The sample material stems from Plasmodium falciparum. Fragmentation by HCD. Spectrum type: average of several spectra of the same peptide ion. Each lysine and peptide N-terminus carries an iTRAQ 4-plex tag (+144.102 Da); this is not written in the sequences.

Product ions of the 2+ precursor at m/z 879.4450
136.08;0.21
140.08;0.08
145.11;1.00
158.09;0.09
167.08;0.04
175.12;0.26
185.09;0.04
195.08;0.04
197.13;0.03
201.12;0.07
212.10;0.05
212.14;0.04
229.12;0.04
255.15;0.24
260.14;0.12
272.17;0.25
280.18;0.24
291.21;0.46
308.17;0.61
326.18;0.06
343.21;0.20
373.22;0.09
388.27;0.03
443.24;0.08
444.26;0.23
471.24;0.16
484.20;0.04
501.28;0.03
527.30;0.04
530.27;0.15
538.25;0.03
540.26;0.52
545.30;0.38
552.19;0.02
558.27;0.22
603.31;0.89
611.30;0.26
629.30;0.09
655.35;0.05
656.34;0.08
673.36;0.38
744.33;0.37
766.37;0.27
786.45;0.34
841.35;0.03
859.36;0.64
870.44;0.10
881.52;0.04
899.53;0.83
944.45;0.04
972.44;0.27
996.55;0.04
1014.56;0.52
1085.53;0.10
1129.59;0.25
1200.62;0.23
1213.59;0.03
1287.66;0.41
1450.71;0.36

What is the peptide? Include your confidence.
YYSADDLLQTTAPR
Posterior probability: 0.99

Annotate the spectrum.
175.12	y1
272.17	y2
343.21	y3
444.26	y4
545.30	y5
673.36	y6
786.45	y7
899.53	y8
1014.56	y9
1129.59	y10
1200.62	y11
1287.66	y12
1450.71	y13
308.17	b1
471.24	b2
558.27	b3
629.30	b4
744.33	b5
859.36	b6
972.44	b7
1085.53	b8
1213.59	b9
158.09	y1-NH3
255.15	y2-NH3
326.18	y3-NH3
527.30	y5-H2O
655.35	y6-H2O
656.34	y6-NH3
881.52	y8-H2O
996.55	y9-H2O
540.26	b3-H2O
611.30	b4-H2O
841.35	b6-H2O
280.18	a1
443.24	a2
530.27	a3
944.45	a7
870.44	precursor-H2O++
201.12	internal DL-CO
229.12	internal DL
136.08	imm(Y)
145.11	intact tag

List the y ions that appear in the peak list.
y1, y2, y3, y4, y5, y6, y7, y8, y9, y10, y11, y12 and y13.

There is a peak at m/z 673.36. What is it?
m/z 673.36 is due to y6, that is, the last 6 residues (QTTAPR), charge 1+.